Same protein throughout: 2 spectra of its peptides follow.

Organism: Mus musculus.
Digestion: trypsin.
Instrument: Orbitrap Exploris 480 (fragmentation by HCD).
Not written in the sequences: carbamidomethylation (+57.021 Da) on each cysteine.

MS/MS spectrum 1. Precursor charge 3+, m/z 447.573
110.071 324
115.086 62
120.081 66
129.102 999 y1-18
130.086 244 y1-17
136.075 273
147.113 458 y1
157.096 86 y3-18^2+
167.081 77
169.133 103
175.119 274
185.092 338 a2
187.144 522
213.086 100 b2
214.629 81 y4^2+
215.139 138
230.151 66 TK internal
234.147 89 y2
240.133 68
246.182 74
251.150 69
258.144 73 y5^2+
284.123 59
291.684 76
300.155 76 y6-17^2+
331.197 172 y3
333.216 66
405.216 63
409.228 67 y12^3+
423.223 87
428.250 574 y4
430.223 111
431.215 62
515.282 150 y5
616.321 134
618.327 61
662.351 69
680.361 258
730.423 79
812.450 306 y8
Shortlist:
#1 DPSTKPVTSPPSK (99%)

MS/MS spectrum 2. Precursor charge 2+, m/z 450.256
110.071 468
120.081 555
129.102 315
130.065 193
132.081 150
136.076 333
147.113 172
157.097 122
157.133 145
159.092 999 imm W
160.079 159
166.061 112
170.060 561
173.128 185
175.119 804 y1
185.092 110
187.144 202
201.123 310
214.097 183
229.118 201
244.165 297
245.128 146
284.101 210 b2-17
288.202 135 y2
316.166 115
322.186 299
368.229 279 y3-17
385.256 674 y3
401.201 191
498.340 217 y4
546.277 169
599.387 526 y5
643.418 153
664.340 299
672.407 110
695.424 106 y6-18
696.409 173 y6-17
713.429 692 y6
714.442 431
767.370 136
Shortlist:
#1 WNTIPLR (99%)

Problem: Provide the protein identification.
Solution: Inactive tyrosine-protein kinase PEAK1 (Peak1, Q69Z38).